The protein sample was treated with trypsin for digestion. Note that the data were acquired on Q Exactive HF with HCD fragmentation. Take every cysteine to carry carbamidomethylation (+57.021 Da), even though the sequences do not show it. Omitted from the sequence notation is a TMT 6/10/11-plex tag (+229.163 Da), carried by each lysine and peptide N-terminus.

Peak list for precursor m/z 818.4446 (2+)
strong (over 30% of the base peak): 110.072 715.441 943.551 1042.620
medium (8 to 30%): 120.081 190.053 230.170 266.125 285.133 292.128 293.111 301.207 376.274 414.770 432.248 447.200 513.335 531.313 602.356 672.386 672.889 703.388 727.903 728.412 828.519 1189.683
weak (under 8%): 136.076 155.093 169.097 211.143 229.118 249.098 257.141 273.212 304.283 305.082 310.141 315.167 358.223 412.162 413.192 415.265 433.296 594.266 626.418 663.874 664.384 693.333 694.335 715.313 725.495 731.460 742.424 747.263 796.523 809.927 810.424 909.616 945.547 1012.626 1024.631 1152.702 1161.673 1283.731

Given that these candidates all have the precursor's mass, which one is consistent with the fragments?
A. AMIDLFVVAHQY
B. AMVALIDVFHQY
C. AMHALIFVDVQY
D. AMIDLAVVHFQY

B. How many b and y ions match? 7 for A, 15 for B, 5 for C and 9 for D.

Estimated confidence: secure
Labelled peaks: imm H 110.072, imm F 120.081, imm Y 136.076, internal-ID 229.118, tag ion 230.170, internal-FH-CO 257.141, internal-HQ 266.125, a1 273.212, internal-FH 285.133, y2-H2O 292.128, y2-NH3 293.111, b1 301.207, y2 310.141, internal-FHQ 413.192, b2 432.248, y3 447.200, b3 531.313, y4 594.266, b4 602.356, b10^2 663.874, y5 693.333, b5 715.441, b11^2 727.903, parent-NH3^2 809.927, parent-NH3^2 M+1 810.424, b6 828.519, b7 943.551, b8 1042.620, b9 1189.683